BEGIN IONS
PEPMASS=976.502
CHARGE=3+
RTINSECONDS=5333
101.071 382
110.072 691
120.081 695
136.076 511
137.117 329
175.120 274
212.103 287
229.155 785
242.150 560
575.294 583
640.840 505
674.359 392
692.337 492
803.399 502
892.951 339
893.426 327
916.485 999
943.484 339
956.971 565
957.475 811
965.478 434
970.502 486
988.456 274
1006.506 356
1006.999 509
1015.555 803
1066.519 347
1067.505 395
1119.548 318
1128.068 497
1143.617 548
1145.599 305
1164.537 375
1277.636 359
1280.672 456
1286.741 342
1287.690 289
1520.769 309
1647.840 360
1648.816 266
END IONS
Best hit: TRTFADC[+57.0215]IQALLEQHQVLEVGGNTAR
Chance of being right: 90%
PTMs: carbamidomethylation on C7; Molecular formula: C124H203N39O41S; Calculated mass: 2926.4719 Da; Protein match: General transcription factor 3C polypeptide 1 (GTF3C1, Q12789); Position in protein: 1777-1802; Residues whose order the peaks leave open: T1-D6, C7-A10, L12-Q14, G21-A25
Peak labels: 101.07: imm Q | 110.07: imm H | 120.08: imm F | 175.12: y1 | 242.15: IQ internal | 575.29: y6 | 640.84: y12^2+ | 674.36: y7 | 692.34: b6 | 803.40: y8 | 892.95: b15^2+ | 916.49: y9 | 956.97: b16^2+ | 957.48: b16^2+ isotope | 970.50: precursor-H2O^3+ | 1006.51: b17^2+ | 1007.00: b17^2+ isotope | 1015.56: y10 | 1143.62: y11 | 1164.54: b10 | 1277.64: b11 | 1280.67: y12

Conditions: Sampled organism(s): Homo sapiens. Conditions of this sample: extract: whole proteome; method: triplex SILAC (light/medium/heavy), basic reversed-phase fractionation, Q Exactive; silac mix: light DMSO, medium lenalidomide 1 uM, heavy lenalidomide 10 uM; fraction: 07. The peptides result from digestion with trypsin. Peptides were fragmented with HCD.